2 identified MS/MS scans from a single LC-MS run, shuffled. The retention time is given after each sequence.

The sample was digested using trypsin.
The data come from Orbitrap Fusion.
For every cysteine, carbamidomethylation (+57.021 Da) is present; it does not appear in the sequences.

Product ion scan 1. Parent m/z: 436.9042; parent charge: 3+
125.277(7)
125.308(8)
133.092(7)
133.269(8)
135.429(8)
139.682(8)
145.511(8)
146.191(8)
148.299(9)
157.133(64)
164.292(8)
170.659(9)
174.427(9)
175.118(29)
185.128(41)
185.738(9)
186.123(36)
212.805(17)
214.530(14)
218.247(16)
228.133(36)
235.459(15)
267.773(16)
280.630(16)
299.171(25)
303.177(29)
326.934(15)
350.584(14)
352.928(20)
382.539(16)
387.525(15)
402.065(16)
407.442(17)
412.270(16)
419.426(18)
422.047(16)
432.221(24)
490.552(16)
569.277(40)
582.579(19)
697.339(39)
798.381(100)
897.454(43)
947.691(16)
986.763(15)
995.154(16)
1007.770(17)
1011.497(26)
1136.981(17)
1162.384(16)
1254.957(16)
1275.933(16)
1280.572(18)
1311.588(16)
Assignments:
- y1+ +R, 175.118
- y2+ +Q, 303.177
- y3+ +E, 432.221
- y4+ +H, 569.277
- y5+ +Q, 697.339
- y6+ +T, 798.381
- y7+ +V, 897.454
- y8+ +N, 1011.497
- b2+ +IA, 185.128
- a2+, 157.133
- internal ALN, 299.171
Matches:
  IALNVTQHEQR 0.99
RT: 30.9 min

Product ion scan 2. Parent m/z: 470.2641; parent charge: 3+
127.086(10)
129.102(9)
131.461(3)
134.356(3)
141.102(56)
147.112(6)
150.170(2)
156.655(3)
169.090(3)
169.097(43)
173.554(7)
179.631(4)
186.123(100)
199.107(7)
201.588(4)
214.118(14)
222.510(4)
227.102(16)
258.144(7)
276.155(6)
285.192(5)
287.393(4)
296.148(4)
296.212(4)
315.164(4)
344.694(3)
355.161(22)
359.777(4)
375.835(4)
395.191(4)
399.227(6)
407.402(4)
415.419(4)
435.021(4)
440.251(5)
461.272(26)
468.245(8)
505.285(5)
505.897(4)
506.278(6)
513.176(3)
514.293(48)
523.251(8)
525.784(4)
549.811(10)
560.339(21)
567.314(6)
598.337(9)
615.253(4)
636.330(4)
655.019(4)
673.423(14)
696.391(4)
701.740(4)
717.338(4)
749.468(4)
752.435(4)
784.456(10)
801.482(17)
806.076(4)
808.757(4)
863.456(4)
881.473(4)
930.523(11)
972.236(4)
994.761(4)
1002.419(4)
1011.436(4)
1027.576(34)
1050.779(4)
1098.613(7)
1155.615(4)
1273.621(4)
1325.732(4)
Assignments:
- y1+ +K, 147.112
- y2+ +E, 276.155
- y4+ +GK, 461.272
- y5+ +V, 560.339
- y6+ +I, 673.423
- y7+ +Q, 801.482
- y8+ +E, 930.523
- y9+ +P, 1027.576
- y9++, 514.293
- y10+ +A, 1098.613
- y10++, 549.811
- y11++ +P, 598.337
- y11+++, 399.227
- b2+ +NV, 214.118
- b11++, 567.314
- y1-H2O+, 129.102
- y2-H2O+, 258.144
- y7-NH3+, 784.456
- y9-H2O++, 505.285
- a2+, 186.123
- internal PA-CO, 141.102
- internal PA, 169.097
- internal PE-CO, 199.107
- internal PE, 227.102
- internal VGK, 285.192
- internal GKE, 315.164
- internal PEQ, 355.161
- internal PAPE, 395.191
- internal PEQI, 468.245
- internal PAPEQ, 523.251
- internal PAPEQI, 636.330
Matches:
  NVPAPEQIVGKEK 0.99
RT: 32.5 min